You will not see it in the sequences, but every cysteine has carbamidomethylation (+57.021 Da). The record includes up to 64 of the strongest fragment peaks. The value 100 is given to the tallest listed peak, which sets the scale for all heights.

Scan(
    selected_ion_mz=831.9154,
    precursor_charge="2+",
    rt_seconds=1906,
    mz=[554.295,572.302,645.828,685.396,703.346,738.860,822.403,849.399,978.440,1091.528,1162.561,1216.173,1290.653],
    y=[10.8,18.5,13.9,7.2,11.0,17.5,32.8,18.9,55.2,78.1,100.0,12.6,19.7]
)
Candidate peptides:
1. SVADKAIESVEETER (99%)
PTMs: none; Elemental formula: C68H115N19O29; Monoisotopic mass: 1661.8108 Da; Mass error: +3.3 ppm; Explained intensity: 89%; Bond coverage: 7 of 14; Residues whose order the peaks leave open: S1-V2, S9-R15
Ions assigned: 554.30 -> b6-H2O; 572.30 -> b6; 645.83 -> y11 2+; 685.40 -> b7; 703.35 -> y12 2+; 738.86 -> y13 2+; 849.40 -> y7; 978.44 -> y8; 1091.53 -> y9; 1162.56 -> y10; 1290.65 -> y11

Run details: Source organism: Arabidopsis thaliana. Recorded for this sample: strain: Col-0; time: 2.5 weeks growth; medium: soil, 16 hour photoperiod. Proteins were cut into peptides with trypsin. These spectra were measured on Q Exactive.